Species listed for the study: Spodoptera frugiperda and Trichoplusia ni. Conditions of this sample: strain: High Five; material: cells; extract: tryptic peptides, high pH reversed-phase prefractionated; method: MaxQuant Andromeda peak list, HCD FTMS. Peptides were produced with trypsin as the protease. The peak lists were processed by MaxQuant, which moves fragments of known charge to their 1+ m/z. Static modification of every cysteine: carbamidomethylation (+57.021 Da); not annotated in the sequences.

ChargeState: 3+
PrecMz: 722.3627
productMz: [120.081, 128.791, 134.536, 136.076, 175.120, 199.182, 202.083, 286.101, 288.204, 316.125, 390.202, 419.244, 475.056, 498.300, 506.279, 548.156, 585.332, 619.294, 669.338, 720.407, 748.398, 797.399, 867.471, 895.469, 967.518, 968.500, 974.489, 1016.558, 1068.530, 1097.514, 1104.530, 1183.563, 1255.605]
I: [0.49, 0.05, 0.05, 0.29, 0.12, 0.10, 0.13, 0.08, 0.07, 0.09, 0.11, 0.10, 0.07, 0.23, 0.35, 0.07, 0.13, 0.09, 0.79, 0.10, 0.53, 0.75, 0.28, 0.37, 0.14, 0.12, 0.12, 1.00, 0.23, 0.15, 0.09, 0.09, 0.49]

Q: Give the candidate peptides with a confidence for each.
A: RLIDSYFSDTGLQYSMIR [firm]

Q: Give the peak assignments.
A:
Imm-F 120.081
Imm-Y 136.076
y1 175.120
y2 288.204
y6-H2O²⁺ 390.202
y3 419.244
b4 498.300
y4 506.279
b5 585.332
b11-H2O²⁺ 619.294
y5 669.338
a6 720.407
b6 748.398
y6 797.399
a7 867.471
b7 895.469
y8 967.518
y9 1068.530
b9 1097.514
y10 1183.563
b11 1255.605

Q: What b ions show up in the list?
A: b4, b5, b6, b7, b9 and b11.

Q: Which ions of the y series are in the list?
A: y1, y2, y3, y4, y5, y6, y8, y9 and y10.